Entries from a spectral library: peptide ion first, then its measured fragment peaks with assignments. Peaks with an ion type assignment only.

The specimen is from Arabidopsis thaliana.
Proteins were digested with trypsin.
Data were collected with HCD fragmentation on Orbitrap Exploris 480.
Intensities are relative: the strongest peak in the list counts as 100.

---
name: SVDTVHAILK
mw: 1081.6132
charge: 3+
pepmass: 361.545
MZ: [129.103, 130.087, 147.113, 159.113, 181.109, 185.129, 187.108, 189.087, 199.072, 209.104, 215.103, 217.083, 237.135, 242.187, 260.198, 291.193, 308.172, 322.188, 340.727, 373.282, 391.251, 421.256, 435.273, 439.759, 444.319, 448.764, 453.210, 581.378, 680.447, 781.493, 896.523]
I: [18, 18, 23, 100, 1, 1, 12, 10, 3, 7, 2, 8, 2, 1, 7, 8, 4, 9, 5, 4, 4, 3, 5, 3, 9, 12, 6, 17, 8, 1, 2]
ion: ["y1-H2O", "y1-NH3", "y1", "a2", "int(HA-CO)", "int(AI)", "b2", "int(DT-CO)", "int(DT-H2O)", "int(HA)", "int(VD)", "int(DT)", "int(VH)", "y2-H2O", "y2", "y5²⁺", "int(VHA)", "int(HAI)", "y6²⁺", "y3", "y7²⁺", "int(VHAI)", "int(HAIL)", "y8-H2O²⁺", "y4", "y8²⁺", "int(DTVH)", "y5", "y6", "y7", "y8"]
Estimated probability: 0.99

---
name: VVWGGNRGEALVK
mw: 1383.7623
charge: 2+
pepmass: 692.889
MZ: [129.103, 130.087, 147.113, 159.092, 171.150, 199.145, 246.182, 430.302, 500.782, 513.759, 585.310, 593.821, 643.356, 943.534, 955.482, 1000.555, 1026.514, 1111.604, 1139.599, 1186.635, 1210.674, 1238.667]
I: [47, 43, 91, 71, 96, 38, 54, 12, 8, 12, 10, 92, 30, 9, 18, 51, 53, 33, 95, 100, 34, 62]
ion: ["y1-H2O", "y1-NH3", "y1", "imm. W", "a2", "b2", "y2", "y4", "y10²⁺", "b10²⁺", "y11-NH3²⁺", "y11²⁺", "y12²⁺", "y9", "b9", "y10", "b10", "a11", "b11", "y11", "a12", "b12"]
Estimated probability: 0.99

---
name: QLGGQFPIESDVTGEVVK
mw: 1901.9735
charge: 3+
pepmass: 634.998
MZ: [120.081, 129.103, 130.087, 147.113, 173.129, 183.150, 186.088, 201.125, 211.145, 214.156, 243.109, 246.182, 286.141, 288.119, 340.187, 345.250, 356.195, 387.189, 466.243, 467.224, 484.253, 531.315, 542.246, 603.328, 613.310, 614.296, 631.321, 636.839, 731.430, 841.462, 846.460, 933.491, 1044.520, 1062.532, 1175.615, 1272.678]
I: [75, 20, 17, 36, 12, 46, 9, 9, 20, 13, 29, 20, 13, 19, 30, 12, 23, 23, 24, 34, 31, 43, 9, 14, 47, 62, 100, 11, 40, 10, 32, 71, 22, 69, 19, 14]
ion: ["imm. F", "y1-H2O", "y1-NH3", "y1", "y3²⁺", "int(PI-CO)", "int(GQ)", "int(VT)", "int(PI)", "a2", "int(GGQ)", "y2", "int(GEV)", "int(TGE)", "int(PIE)", "y3", "b4", "int(VTGE)", "b5-H2O", "b5-NH3", "b5", "y5", "int(PIESD)", "a6", "b6-H2O", "b6-NH3", "b6", "y12²⁺", "y7", "b8", "y8", "y9", "y10-H2O", "y10", "y11", "y12"]
Estimated probability: 0.99

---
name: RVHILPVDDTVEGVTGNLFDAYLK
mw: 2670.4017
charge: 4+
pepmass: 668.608
MZ: [120.081, 129.103, 130.086, 136.076, 147.113, 260.198, 273.121, 286.141, 310.206, 358.734, 393.237, 408.268, 423.261, 465.780, 478.323, 494.299, 506.321, 523.297, 528.233, 564.812, 573.819, 591.409, 609.328, 619.406, 623.356, 688.375, 716.380, 716.886, 756.395, 815.526, 869.479, 1023.519, 1040.545, 1045.584, 1141.586]
I: [28, 22, 8, 27, 20, 12, 16, 11, 13, 9, 16, 10, 10, 13, 8, 17, 26, 28, 16, 42, 69, 15, 13, 100, 11, 9, 29, 34, 36, 10, 15, 10, 27, 10, 27]
ion: ["b2-NH3²⁺", "y1-H2O", "y1-NH3", "imm. Y", "y1", "y2", "int(TGN)", "int(VEG)", "b5²⁺", "b6²⁺", "b3", "b7²⁺", "y3", "b8²⁺", "a4", "y4", "b4", "b9²⁺", "int(PVDDT)", "b10-H2O²⁺", "b10²⁺", "a5", "y5", "b5", "b11²⁺", "b19³⁺", "b13²⁺", "b13²⁺ 13C", "y6", "b7", "y7", "y9-NH3", "y9", "b9", "y10"]
Estimated probability: 0.99

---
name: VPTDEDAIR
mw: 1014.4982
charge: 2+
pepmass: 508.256
MZ: [169.134, 171.114, 175.119, 197.129, 199.109, 359.243, 458.724, 474.269, 603.312, 718.340, 819.386, 916.442]
I: [14, 25, 10, 11, 19, 20, 94, 8, 15, 56, 100, 39]
ion: ["a2", "int(PT-CO)", "y1", "b2", "int(PT)", "y3", "y8²⁺", "y4", "y5", "y6", "y7", "y8"]
Estimated probability: 0.99